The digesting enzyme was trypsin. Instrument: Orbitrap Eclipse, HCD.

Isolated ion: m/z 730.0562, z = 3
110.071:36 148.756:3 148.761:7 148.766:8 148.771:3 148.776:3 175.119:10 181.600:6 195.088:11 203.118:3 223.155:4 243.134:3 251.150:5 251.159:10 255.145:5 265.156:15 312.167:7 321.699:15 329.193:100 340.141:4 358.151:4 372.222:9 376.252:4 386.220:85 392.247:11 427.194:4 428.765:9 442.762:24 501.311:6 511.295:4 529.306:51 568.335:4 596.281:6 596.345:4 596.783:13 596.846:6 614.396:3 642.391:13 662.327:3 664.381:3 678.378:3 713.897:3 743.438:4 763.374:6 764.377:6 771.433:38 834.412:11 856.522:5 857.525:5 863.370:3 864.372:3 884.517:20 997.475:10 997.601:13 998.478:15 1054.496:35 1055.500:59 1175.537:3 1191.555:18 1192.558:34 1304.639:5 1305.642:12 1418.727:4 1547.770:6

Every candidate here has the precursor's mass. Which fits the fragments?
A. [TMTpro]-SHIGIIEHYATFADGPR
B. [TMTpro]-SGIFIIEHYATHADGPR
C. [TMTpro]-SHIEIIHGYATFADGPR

C, [TMTpro]-SHIEIIHGYATFADGPR.

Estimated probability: 0.99
Assignments: {"110.071": "imm(H)", "175.119": "y1", "195.088": "int. HG", "223.155": "int. HI-CO", "243.134": "int. IE", "251.150": "int. HI", "255.145": "y2-NH3", "265.156": "b2++", "312.167": "y3-NH3", "321.699": "b3++", "329.193": "y3", "358.151": "int. HGY", "386.220": "b4++", "392.247": "b1", "427.194": "y4-NH3", "442.762": "b5++", "501.311": "a2", "511.295": "b2-H2O", "529.306": "b2", "596.281": "y11++", "596.345": "b8++", "614.396": "a3", "642.391": "b3", "662.327": "y6", "743.438": "a4", "763.374": "y7", "771.433": "b4", "834.412": "y8", "856.522": "a5", "857.525": "a5 iso1", "884.517": "b5", "997.475": "y9", "997.601": "b6", "1054.496": "y10", "1191.555": "y11", "1304.639": "y12"}